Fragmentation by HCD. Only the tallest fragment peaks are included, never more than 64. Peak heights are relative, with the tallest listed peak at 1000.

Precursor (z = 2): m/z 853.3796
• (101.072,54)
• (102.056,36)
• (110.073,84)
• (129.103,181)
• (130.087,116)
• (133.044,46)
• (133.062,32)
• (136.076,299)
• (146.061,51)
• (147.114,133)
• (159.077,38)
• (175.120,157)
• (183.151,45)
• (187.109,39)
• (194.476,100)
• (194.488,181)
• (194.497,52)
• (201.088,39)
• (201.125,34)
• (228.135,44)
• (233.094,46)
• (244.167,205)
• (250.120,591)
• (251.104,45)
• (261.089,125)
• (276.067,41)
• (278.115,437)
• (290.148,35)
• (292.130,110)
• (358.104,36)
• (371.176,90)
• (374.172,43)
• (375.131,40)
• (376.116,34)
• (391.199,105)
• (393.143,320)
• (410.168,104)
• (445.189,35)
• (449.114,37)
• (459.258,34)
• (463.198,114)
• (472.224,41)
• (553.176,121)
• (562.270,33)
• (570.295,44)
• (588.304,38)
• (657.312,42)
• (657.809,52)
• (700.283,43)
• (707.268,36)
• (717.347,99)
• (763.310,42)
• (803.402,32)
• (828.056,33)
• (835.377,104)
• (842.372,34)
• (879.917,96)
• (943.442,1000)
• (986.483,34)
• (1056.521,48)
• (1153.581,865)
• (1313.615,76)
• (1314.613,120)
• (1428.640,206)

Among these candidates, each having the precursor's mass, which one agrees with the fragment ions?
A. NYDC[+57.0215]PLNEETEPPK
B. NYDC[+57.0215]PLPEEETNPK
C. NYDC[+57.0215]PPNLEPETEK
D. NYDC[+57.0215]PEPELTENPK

The answer is NYDC[+57.0215]PLPEEETNPK, option B. Series b and y, matched ions: 13 for A, 16 for B, 9 for C and 11 for D.

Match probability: 99%
Annotation: {"147.114": "y1", "244.167": "y2", "459.258": "y4", "588.304": "y5", "717.347": "y6", "943.442": "y8", "472.224": "y8^2", "1056.521": "y9", "1153.581": "y10", "1313.615": "y11", "657.312": "y11^2", "1428.640": "y12", "278.115": "b2", "393.143": "b3", "553.176": "b4", "763.310": "b6", "129.103": "y1-H2O", "130.087": "y1-NH3", "570.295": "y5-H2O", "261.089": "b2-NH3", "375.131": "b3-H2O", "376.116": "b3-NH3", "250.120": "a2", "276.067": "DC[+57.0215] internal", "371.176": "C[+57.0215]PL internal", "700.283": "PEEETN internal", "102.056": "E immonium", "133.044": "C(cam) immonium", "136.076": "Y immonium", "657.809": "y11^2 isotope", "1314.613": "y11 isotope"}